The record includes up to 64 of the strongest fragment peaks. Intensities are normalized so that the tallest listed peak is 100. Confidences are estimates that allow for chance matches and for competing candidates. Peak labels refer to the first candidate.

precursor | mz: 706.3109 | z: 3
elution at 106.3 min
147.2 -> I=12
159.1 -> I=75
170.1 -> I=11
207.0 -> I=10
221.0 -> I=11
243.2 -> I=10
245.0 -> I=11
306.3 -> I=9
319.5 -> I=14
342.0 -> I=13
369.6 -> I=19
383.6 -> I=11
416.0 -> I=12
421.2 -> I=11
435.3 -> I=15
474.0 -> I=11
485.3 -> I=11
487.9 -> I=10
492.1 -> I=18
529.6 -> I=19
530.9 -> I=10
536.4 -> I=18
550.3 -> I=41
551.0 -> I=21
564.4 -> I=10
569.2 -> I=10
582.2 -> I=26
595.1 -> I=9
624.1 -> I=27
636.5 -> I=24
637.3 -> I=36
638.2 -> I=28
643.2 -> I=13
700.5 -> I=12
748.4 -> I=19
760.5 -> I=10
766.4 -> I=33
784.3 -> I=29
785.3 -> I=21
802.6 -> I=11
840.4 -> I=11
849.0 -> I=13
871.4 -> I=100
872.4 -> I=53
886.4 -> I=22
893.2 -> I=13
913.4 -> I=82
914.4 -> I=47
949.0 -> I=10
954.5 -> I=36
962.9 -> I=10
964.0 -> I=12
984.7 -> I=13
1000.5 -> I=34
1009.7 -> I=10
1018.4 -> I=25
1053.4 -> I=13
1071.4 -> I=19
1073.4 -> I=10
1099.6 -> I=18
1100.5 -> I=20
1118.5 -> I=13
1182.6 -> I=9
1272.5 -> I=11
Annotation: no ion series assigned
Proposed peptide: unknown

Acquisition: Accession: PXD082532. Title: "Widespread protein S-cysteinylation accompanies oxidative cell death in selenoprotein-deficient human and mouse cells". Species in the dataset: Homo sapiens and Mus musculus. Sample details: extract: in-gel tryptic digest. Digestion of the proteins employed trypsin. Acquisition details: instrument Orbitrap Fusion Lumos, fragmentation HCD. Expect fragment mass errors of up to 0.5 m/z.